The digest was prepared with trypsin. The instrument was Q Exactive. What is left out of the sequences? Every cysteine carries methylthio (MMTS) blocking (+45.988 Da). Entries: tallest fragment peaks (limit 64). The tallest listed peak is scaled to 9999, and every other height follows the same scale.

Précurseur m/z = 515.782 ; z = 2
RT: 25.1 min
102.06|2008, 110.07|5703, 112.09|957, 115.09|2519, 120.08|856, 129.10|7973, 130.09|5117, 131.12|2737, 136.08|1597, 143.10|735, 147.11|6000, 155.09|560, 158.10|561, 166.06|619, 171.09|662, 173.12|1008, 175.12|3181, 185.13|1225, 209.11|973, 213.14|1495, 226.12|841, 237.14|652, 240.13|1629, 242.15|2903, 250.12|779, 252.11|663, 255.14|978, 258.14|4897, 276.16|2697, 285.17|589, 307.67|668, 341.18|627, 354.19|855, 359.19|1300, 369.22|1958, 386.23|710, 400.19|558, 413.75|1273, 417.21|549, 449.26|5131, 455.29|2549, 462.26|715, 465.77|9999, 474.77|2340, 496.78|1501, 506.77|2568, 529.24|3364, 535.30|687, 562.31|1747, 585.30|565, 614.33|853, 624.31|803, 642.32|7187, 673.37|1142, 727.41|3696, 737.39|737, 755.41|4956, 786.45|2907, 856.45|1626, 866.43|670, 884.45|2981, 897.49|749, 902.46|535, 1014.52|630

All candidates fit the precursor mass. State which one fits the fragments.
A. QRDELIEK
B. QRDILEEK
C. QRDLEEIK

A
b and y ions with a match: 8 for A, 6 for B and 5 for C.

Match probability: 99%
Peak annotations:
* 147.11 = y(1)
* 276.16 = y(2)
* 285.17 = b(2)
* 400.19 = b(3)
* 529.24 = b(4)
* 642.32 = b(5)
* 755.41 = b(6)
* 884.45 = b(7)
* 129.10 = y(1)-H2O
* 130.09 = y(1)-NH3
* 258.14 = y(2)-H2O
* 624.31 = b(5)-H2O
* 737.39 = b(6)-H2O
* 866.43 = b(7)-H2O
* 614.33 = a(5)
* 727.41 = a(6)
* 856.45 = a(7)
* 506.77 = precursor-H2O^2
* 102.06 = immonium E